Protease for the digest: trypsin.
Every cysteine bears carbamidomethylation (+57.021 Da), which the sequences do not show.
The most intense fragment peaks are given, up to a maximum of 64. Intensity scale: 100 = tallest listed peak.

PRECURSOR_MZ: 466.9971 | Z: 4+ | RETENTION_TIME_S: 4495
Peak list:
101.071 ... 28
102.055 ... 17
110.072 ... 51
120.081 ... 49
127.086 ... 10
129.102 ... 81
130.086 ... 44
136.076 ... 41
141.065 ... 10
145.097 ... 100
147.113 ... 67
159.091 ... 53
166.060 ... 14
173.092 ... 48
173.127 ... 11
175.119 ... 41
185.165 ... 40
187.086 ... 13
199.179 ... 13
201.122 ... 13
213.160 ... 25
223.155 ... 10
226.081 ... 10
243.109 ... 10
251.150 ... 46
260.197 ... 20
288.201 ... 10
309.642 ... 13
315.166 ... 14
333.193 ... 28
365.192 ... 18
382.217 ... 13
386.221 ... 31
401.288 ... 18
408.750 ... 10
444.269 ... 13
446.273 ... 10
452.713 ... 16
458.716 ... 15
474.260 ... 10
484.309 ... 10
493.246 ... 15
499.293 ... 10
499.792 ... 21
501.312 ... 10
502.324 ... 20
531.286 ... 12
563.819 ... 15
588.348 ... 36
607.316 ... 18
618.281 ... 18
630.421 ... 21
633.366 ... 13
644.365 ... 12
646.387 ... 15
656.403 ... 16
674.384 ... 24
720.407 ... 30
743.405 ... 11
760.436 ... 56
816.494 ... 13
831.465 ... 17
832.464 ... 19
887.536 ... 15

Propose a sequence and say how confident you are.
IHNQNNEQAWKEILK
Assignment confidence: 99%
Alternatives: -

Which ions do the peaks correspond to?
101.071 imm Q, 102.055 imm E, 110.072 imm H, 129.102 y1-18, 130.086 y1-17, 147.113 y1, 159.091 imm W, 223.155 a2, 251.150 b2, 260.197 y2, 365.192 b3, 382.217 y9(3+), 386.221 int(AWK), 408.750 y6(2+), 444.269 y7(2+), 484.309 y4-18, 493.246 b4, 499.293 y8-18(2+), 499.792 y8-17(2+), 502.324 y4, 563.819 y9-18(2+), 618.281 b10(2+), 630.421 y5, 816.494 y6, 887.536 y7

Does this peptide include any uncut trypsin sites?
Yes; the enzyme missed 1, after K11.

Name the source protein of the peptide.
Holocytochrome c-type synthase (Hccs, P53702), residues 157 to 171.

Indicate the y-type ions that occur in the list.
y1, y2, y4, y5, y6, y7 and y9.